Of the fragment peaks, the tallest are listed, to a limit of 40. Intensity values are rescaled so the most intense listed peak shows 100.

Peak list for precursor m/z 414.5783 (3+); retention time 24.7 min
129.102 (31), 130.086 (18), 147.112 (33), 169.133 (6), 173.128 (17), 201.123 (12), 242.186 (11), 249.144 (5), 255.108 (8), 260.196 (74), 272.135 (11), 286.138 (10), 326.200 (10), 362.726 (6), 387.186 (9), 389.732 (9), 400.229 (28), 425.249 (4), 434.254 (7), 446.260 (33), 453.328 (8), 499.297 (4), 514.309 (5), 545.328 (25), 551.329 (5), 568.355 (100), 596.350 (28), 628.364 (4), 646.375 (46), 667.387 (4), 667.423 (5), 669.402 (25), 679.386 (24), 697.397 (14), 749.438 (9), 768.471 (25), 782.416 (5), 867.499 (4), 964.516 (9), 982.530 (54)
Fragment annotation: y1 +K (147.11), y2 +L (260.20), y4 +AD (446.26), y5 +V (545.33), y6 +T (646.38), b2 +DR (272.14), b3 +K (400.23), b4++ +P (249.14), b5 +V (596.35), b6 +T (697.40), b8 +VA (867.50), b8++ (434.25), b9 +D (982.53), y1-H2O (129.10), y1-NH3 (130.09), y2-H2O (242.19), y6-H2O (628.36), b2-NH3 (255.11), b6-H2O (679.39), b7-H2O++ (389.73), b8-H2O++ (425.25), b9-H2O (964.52), a5 (568.36), a6 (669.40), internal VT-CO (173.13), internal VT (201.12), internal VAD (286.14), internal TVAD (387.19)
Proposed sequence: DRKPVTVADLK
P(correct): 99%
Formula: C54H96N16O17
Calculated mass: 1240.7139 Da
Protein match: Formate--tetrahydrofolate ligase (fhs, Q99TD2)
Organism: Staphylococcus aureus
Residues whose order the peaks leave open: D1-R2

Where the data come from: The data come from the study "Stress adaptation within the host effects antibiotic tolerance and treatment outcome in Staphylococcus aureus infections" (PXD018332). This sample is of Staphylococcus aureus origin. Insoluble protein fraction digested with trypsin by microwave-assisted digestion (60°C, 30 min), dried, dissolved in 0.1% formic acid; nanoAcquity UPLC coupled to Q Exactive, HCD fragmentation. Conditions of this sample: extract: insoluble protein fraction, trypsin digest. Digestion: trypsin. Acquisition instrument: Q Exactive.